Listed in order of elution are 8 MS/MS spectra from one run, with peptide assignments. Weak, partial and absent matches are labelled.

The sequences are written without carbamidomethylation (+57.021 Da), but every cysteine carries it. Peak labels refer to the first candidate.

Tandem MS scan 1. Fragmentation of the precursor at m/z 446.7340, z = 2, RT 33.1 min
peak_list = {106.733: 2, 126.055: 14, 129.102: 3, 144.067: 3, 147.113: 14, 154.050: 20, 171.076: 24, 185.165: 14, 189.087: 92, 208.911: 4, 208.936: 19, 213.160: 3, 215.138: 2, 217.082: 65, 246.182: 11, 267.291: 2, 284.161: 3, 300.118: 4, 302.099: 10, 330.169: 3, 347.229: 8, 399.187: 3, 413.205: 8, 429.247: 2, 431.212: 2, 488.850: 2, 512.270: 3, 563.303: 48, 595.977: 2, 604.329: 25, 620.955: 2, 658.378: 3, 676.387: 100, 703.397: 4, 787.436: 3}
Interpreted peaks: 129.10 (y1-H2O+); 147.11 (y1+); 189.09 (a2+); 217.08 (b2+); 246.18 (y2+); 330.17 (b3+); 347.23 (y3+); 431.21 (int(IDTT)); 563.30 (y5+); 658.38 (y6-H2O+); 676.39 (y6+)
Peptide call: SEIDTTVK, 80%; alternatively none of these, 20%

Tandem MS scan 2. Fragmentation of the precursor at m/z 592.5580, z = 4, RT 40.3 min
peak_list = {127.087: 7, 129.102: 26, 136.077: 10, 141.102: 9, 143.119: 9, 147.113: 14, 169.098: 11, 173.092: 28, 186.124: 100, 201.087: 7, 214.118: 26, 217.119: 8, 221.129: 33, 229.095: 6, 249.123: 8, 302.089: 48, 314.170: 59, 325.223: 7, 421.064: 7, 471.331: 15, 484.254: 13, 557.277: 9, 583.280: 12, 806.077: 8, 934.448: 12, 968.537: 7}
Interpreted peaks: nothing assigned
Peptide call: not identified

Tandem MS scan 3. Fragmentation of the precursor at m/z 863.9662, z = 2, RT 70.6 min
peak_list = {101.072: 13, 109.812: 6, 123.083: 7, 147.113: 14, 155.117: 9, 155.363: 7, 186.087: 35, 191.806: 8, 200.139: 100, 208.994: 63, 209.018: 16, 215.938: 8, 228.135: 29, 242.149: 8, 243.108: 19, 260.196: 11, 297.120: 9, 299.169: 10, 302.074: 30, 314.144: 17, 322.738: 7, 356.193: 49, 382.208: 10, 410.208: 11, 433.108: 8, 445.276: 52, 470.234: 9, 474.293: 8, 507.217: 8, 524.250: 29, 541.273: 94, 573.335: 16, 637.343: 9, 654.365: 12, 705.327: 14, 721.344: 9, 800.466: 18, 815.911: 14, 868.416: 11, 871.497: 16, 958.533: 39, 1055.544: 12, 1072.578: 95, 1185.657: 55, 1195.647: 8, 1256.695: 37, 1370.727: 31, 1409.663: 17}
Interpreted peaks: nothing assigned
Peptide call: no reliable match

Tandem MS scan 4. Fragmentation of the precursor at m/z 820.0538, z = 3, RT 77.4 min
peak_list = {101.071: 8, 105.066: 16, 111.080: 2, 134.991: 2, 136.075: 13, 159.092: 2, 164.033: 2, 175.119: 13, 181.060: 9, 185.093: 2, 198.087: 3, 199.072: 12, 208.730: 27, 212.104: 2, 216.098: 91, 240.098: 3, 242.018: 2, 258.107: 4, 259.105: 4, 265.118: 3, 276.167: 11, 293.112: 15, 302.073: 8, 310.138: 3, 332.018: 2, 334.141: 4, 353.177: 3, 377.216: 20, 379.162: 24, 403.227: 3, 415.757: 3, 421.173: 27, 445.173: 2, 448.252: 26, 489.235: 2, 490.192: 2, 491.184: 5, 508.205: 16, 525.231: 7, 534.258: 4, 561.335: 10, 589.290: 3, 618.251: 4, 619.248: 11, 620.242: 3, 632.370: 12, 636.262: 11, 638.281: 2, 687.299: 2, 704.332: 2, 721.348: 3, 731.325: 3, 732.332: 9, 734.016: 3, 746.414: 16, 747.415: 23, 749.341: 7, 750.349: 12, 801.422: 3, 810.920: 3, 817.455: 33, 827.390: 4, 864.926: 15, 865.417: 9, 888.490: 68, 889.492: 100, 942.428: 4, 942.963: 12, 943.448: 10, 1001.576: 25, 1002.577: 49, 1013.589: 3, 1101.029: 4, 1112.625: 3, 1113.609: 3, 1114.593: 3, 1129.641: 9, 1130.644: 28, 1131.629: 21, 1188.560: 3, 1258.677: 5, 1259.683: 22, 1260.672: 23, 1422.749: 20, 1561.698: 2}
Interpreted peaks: 175.12 (y1+); 259.11 (b3+); 403.23 (y3+); 589.29 (y5+); 734.02 (y22+++); 827.39 (y7+); 864.93 (y17++); 942.43 (y8+); 942.96 (y19++); 1188.56 (y10+)
Peptide call: SGNPSMGVGAGNGAIFVDHTADLDR, 90%
Modified residues: none
Calculated monoisotopic mass: 2457.1343 Da
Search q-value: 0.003
Stretches of unproven order: S1-N3, P4-M6, G7-V8, G9-I15, F16-V17, H19-T20, A21-D22, L23-D24
Probably co-isolated: SQYEQIAANALATTR, 2+, precursor 818.92. Ions: 216.10 (b2+); 276.17 (y2+); 377.22 (y3+); 379.16 (b3+); 448.25 (y4+); 508.21 (b4+); 561.34 (y5+); 632.37 (y6+); 636.26 (b5+); 746.41 (y7+); 749.34 (b6+); 817.46 (y8+); 888.49 (y9+); 1001.58 (y10+); 1258.68 (y12+)

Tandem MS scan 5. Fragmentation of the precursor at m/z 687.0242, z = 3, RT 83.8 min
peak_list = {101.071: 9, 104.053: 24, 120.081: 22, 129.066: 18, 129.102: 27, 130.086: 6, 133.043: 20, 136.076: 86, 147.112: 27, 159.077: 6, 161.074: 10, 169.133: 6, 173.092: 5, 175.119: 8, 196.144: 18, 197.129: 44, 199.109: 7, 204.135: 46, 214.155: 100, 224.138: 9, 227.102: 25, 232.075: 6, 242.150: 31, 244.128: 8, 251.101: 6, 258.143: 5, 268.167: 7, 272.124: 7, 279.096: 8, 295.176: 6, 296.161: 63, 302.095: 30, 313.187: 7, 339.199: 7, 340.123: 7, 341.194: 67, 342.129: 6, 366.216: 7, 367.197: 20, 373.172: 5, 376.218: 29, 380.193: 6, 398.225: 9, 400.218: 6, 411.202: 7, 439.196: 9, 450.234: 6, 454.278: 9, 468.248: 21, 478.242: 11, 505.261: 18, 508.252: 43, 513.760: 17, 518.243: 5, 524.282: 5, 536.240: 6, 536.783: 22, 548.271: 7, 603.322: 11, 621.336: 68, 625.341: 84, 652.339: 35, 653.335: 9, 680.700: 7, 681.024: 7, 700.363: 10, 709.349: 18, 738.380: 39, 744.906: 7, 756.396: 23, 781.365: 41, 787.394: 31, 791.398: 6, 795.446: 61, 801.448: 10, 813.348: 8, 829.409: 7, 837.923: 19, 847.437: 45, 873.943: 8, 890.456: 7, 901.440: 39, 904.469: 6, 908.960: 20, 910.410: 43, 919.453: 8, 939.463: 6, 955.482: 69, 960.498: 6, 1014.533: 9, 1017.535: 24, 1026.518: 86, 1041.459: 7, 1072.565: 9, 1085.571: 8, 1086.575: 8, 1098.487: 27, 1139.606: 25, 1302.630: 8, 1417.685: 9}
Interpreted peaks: 101.07 (a1+); 129.10 (y1-H2O+); 130.09 (y1-NH3+); 133.04 (imm C(cam)); 136.08 (imm Y); 147.11 (y1+); 159.08 (int(TG)); 173.09 (int(AT)); 204.14 (y2+); 214.16 (a2+); 224.14 (b2-H2O+); 232.08 (int(AC)); 242.15 (b2+); 244.13 (int(AAT)); 251.10 (int(DY-CO)); 258.14 (int(TGV)); 272.12 (int(GVD)); 279.10 (int(DY)); 295.18 (b3-H2O+); 296.16 (b3-NH3+); 313.19 (b3+); 341.19 (y3+); 366.22 (b4-H2O+); 367.20 (b4-NH3+); 373.17 (int(TGVD)); 398.23 (y8++); 454.28 (y4+); 468.25 (b5-NH3+); 478.24 (y9++); 513.76 (y10++); 524.28 (b6-H2O+); 625.34 (y6+); 709.35 (y13++); 738.38 (b8-H2O+); 756.40 (b8+); 787.39 (y15++); 795.45 (y8+); 829.41 (y16-NH3++); 837.92 (y16++); 901.44 (b9-H2O+); 908.96 (y18++); 919.45 (b9+); 955.48 (y9+); 1014.53 (b10-H2O+); 1026.52 (y10+); 1085.57 (b11-H2O+); 1086.58 (b11-H2O+ M+1); 1139.61 (y11+); 1302.63 (b13-H2O+); 1417.69 (y13+)
Peptide call: QIAATGVDYLACGIGNIHGK isolated at M+1, 90%
Modified residues: only the fixed ones
Calculated monoisotopic mass: 2057.0364 Da
Stretches of unproven order: Q1-I2, G6-V7, G13-I14, G15-N16
Probably co-isolated: ELHQIPEIGMEEFETQK, 3+, precursor 686.67. Ions: 376.22 (y3+); 380.19 (b3+); 505.26 (y4+); 508.25 (b4+); 621.34 (b5+); 847.44 (b7+); 910.41 (y7+); 1017.54 (b9+); 1041.46 (y8+)

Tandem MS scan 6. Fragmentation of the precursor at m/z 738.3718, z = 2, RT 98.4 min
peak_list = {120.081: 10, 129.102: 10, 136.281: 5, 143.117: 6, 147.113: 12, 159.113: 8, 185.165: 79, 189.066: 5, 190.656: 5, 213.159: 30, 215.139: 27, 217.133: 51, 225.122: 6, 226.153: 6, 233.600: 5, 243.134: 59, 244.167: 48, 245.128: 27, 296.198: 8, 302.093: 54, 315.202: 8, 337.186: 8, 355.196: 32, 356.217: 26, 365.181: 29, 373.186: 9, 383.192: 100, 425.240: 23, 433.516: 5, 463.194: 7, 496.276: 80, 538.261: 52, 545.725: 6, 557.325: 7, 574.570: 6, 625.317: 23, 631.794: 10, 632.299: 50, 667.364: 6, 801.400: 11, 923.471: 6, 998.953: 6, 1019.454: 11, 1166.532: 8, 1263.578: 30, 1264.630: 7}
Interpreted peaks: nothing assigned
Peptide call: unknown

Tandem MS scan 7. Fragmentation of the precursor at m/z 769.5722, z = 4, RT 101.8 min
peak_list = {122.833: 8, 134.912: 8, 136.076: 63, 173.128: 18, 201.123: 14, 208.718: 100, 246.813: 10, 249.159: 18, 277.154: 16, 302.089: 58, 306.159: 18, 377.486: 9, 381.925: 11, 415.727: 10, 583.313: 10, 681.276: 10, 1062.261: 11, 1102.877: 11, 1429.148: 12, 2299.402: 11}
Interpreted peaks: nothing assigned
Peptide call: not identified

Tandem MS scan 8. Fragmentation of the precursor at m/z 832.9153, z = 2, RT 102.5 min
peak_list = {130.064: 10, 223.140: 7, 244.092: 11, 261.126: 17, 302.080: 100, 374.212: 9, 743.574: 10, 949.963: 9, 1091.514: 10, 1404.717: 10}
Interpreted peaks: 261.13 (b2+); 374.21 (b3+); 1091.51 (y9+); 1404.72 (y12+)
Peptide call: LM(+15.99)IISPDDEPFPFK, 60%; alternatively none of these, 40%

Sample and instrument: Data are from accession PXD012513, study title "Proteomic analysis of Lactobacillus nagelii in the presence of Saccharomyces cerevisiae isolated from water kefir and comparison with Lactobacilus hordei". Sample details: organism: Liquorilactobacillus hordei; strain: TMW 1.1822; material: whole culture cells; treatment: none (single culture); time: 10 hour; medium: water kefir medium. The proteins were cleaved with trypsin. For these measurements the instrument was Q Exactive HF and fragmentation was done by HCD.